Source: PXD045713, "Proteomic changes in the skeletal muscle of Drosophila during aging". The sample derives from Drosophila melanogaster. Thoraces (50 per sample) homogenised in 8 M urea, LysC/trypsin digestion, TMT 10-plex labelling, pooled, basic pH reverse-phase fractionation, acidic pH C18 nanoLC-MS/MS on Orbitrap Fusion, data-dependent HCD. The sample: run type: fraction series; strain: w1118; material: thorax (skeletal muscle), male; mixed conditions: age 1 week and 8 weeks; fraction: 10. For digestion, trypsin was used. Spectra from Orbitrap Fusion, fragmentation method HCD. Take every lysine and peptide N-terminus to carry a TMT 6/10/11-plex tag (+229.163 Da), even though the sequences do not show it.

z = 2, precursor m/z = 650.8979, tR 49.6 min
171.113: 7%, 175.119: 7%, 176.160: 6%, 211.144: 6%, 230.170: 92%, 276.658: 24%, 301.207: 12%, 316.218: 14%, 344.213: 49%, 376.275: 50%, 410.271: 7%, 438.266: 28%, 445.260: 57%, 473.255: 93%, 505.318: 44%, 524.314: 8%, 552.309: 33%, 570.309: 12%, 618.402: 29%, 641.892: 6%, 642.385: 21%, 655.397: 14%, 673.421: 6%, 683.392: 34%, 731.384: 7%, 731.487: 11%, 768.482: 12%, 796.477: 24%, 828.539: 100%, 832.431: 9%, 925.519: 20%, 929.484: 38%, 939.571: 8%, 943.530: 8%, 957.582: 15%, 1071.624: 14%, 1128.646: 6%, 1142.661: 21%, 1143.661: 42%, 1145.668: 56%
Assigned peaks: 376.28 y_1 +K, 505.32 y_2 +E, 618.40 y_3 +I, 731.49 y_4 +L, 828.54 y_5 +P, 957.58 y_6 +E, 344.21 b_1 +N, 473.26 b_2 +E, 570.31 b_3 +P, 683.39 b_4 +L, 796.48 b_5 +I, 925.52 b_6 +E, 939.57 y_6-H2O, 316.22 a_1, 445.26 a_2, 655.40 a_4, 768.48 a_5, 641.89 prec-H2O^2, 642.39 prec-NH3^2, 211.14 int PL, 230.17 whole tag
Ranking:
1. NEPLIEK (confidence 0.99)
Modified residues: only the fixed ones
Molecular formula: C53[13C]8H103N11[15N]2O17
Precursor mass error: +0.7 ppm
Protein's organism: Drosophila melanogaster
Precursor neutral mass: 1299.781 Da
Stretches of unproven order: none